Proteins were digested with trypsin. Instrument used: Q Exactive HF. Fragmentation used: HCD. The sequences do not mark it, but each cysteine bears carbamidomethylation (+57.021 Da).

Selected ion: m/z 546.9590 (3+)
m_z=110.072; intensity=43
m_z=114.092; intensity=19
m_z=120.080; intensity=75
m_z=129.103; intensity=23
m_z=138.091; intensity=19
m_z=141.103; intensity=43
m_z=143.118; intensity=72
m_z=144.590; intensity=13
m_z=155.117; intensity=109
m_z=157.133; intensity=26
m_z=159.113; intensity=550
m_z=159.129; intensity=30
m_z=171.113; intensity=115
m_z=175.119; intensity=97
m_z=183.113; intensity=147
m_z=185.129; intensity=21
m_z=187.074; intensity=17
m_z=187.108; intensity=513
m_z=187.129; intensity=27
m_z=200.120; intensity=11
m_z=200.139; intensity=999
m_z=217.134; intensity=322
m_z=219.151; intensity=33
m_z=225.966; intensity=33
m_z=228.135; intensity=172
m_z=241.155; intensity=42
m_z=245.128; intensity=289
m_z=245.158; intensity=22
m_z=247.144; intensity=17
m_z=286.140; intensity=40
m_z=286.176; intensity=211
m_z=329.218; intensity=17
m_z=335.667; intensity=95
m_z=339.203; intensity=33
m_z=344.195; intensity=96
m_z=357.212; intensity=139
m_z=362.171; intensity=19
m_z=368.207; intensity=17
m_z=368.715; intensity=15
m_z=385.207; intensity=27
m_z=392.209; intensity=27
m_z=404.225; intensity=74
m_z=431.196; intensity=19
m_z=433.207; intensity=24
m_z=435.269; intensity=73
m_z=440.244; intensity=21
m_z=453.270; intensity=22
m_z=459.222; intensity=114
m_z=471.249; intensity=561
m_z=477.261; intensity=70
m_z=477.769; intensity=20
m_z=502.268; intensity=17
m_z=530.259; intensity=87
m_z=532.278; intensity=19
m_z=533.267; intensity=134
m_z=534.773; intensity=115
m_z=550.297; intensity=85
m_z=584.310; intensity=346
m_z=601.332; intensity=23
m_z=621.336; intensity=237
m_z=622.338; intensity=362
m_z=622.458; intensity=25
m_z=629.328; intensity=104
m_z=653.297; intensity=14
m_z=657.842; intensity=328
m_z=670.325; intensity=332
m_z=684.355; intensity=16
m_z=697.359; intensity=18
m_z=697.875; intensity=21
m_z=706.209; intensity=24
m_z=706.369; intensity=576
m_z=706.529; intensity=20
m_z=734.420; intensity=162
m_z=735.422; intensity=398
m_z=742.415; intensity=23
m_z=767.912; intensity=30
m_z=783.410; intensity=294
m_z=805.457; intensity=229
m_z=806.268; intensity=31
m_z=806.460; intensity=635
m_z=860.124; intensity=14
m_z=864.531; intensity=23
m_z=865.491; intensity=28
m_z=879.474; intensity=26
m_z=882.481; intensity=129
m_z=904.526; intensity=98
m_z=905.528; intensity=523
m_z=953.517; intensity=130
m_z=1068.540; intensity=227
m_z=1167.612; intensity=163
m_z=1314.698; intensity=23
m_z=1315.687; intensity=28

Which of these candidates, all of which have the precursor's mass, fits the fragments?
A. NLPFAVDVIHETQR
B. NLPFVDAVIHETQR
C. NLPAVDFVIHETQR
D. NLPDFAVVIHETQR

Option B, NLPFVDAVIHETQR. Matched b and y ions per candidate: 14 for A, 17 for B, 12 for C and 12 for D.

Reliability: 0.99
Fragment assignments: 110.072 = imm H, 120.080 = imm F, 175.119 = y1, 200.139 = a2, 228.135 = b2, 286.140 = int VDA, 335.667 = y5(2+), 344.195 = int PFV, 362.171 = int FVD, 385.207 = int VDAV, 392.209 = y6(2+), 404.225 = y3, 433.207 = int FVDA, 459.222 = int PFVD, 471.249 = y12(3+), 477.261 = y8(2+), 530.259 = int PFVDA, 533.267 = y4, 534.773 = y9(2+), 584.310 = y10(2+), 629.328 = int PFVDAV, 653.297 = y5-NH3, 657.842 = y11(2+), 670.325 = y5, 697.359 = y12-H2O(2+), 706.369 = y12(2+), 783.410 = y6, 882.481 = y7, 953.517 = y8, 1068.540 = y9, 1167.612 = y10
Likely co-fragmented peptide: SVVAIADFIR (2+), giving 187.108 = b2, 286.176 = b3, 357.212 = b4, 435.269 = y3, 550.297 = y4, 621.336 = y5, 734.420 = y6, 805.457 = y7, 904.526 = y8